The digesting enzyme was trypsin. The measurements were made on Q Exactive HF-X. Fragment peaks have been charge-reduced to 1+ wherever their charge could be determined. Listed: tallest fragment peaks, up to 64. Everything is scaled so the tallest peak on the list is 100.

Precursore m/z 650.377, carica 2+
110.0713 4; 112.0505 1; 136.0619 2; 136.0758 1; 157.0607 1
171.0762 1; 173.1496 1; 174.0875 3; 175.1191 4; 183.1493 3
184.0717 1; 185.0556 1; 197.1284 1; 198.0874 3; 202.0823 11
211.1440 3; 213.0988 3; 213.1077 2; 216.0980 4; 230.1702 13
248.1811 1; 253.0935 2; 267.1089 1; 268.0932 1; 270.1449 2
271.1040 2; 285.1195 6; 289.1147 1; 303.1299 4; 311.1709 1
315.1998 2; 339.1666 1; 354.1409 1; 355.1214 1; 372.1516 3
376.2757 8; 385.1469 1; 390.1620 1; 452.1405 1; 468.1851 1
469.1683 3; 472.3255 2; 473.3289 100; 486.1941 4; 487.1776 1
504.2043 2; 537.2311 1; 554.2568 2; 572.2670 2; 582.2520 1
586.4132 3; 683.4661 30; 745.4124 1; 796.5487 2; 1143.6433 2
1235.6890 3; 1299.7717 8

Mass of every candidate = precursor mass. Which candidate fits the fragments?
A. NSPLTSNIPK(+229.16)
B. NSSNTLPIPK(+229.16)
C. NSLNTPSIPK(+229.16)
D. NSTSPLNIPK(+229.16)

Candidate B. Matching the b and y ions to the spectrum gives 4 for A, 8 for B, 4 for C and 6 for D.

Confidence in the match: firm, 99%
Matched peaks:
mz,ion
174.0875,a2
183.1493,internal-LP-CO
184.0717,b2-H2O
185.0556,b2-NH3
198.0874,internal-NT-H2O
202.0823,b2
211.1440,internal-LP
216.0980,internal-NT
230.1702,cleaved tag
271.1040,b3-H2O
285.1195,internal-SNT-H2O
289.1147,b3
303.1299,internal-SNT
376.2757,y1
385.1469,b4-H2O
390.1620,internal-SSNT
473.3289,y2
486.1941,b5-H2O
487.1776,b5-NH3
504.2043,b5
586.4132,y3
683.4661,y4
796.5487,y5